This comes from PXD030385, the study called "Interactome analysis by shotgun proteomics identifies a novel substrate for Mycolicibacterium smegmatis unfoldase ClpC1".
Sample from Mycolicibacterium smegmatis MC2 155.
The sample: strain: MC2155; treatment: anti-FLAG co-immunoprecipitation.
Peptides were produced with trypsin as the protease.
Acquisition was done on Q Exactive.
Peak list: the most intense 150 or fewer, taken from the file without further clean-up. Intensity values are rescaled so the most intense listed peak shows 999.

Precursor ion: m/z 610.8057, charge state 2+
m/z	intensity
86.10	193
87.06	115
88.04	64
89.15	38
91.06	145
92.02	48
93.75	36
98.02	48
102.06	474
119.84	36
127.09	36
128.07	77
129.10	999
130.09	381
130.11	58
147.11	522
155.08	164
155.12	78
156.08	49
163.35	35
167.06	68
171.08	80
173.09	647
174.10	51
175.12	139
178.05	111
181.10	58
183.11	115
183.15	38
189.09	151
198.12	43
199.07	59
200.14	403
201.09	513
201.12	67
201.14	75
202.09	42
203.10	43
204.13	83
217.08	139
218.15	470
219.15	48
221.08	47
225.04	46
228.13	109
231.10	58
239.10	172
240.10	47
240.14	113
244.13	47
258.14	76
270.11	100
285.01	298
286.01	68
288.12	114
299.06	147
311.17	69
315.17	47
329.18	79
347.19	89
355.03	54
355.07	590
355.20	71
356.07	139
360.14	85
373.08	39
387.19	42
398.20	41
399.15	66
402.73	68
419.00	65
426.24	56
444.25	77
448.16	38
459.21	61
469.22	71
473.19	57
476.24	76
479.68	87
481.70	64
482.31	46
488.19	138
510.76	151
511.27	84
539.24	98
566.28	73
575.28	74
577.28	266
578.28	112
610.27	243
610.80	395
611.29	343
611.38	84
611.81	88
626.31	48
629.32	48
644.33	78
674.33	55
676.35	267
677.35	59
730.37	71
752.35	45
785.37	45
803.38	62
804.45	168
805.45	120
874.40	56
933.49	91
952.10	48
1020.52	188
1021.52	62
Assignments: 147.11 is y1 +K, 218.15 is y2 +A, 347.19 is y3 +E, 476.24 is y4 +E, 577.28 is y5 +T, 676.35 is y6 +V, 804.45 is y7 +K, 402.73 is y7++, 933.49 is y8 +E, 1020.52 is y9 +S, 510.76 is y9++, 575.28 is y10++ +E, 201.09 is b2 +AE, 288.12 is b3 +S, 644.33 is b6 +EKV, 874.40 is b8 +TE, 129.10 is y1-H2O, 130.09 is y1-NH3, 200.14 is y2-H2O, 201.12 is y2-NH3, 329.18 is y3-H2O, 459.21 is y4-NH3, 566.28 is y10-H2O++, 270.11 is b3-H2O, 399.15 is b4-H2O, 626.31 is b6-H2O, 173.09 is a2, 610.80 is precursor++, 360.14 is internal TEE, 444.25 is internal SEKV, 102.06 is E immonium, 130.11 is y1-H2O M+1, 174.10 is a2 M+1, 201.14 is y2-H2O M+1, 202.09 is b2 M+1, 219.15 is y2 M+1, 511.27 is y9++ M+1, 578.28 is y5 M+1, 1021.52 is y9 M+1
Best hit: AESEKVTEEAK
Reliability: high, 99%
Mods: none
Mass error: +3.0 ppm
Share of listed intensity explained: 54%
Bonds covered: 10 of 10
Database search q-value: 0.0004
Protein: ATP synthase subunit b-delta (atpFH, A0R203)
Protein positions: 67-77
Observed mass: 1219.597 Da